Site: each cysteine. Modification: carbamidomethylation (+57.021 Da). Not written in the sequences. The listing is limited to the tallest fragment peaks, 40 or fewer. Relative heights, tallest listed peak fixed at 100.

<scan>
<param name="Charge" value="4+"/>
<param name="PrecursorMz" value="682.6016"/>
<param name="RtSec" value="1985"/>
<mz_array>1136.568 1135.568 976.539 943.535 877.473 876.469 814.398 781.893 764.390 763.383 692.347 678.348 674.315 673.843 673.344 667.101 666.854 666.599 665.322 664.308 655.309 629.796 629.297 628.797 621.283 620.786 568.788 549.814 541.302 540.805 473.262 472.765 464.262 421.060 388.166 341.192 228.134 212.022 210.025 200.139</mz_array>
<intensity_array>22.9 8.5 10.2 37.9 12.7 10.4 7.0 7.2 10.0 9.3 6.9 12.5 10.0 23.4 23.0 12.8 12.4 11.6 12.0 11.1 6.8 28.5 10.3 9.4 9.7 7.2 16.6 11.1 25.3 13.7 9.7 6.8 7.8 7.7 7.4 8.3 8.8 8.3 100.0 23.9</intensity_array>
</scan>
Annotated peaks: 781.89 [y13++], 666.60 [p-CH4SO++++], 678.35 [p-NH3++++], 666.85 [p-CH4SO++++ M+1], 667.10 [p-CH4SO++++ M+2]
Best candidate: TSNRPLM(ox)VIHHLDECPHSQALKK
Match confidence: low
Apparently also in the isolation window: NICVLAHVDHGK [z=2] - 228.13 [b2], 341.19 [y3], 388.17 [b3], 692.35 [y6], 763.38 [y7], 876.47 [y8], 1135.57 [y10]

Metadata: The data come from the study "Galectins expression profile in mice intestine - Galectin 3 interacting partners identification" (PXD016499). The sample comes from Mus musculus. Experimental condition: strain: C57BL/6; material: jejunum enterocytes. Cleavage enzyme: trypsin. How were the ions fragmented? By HCD.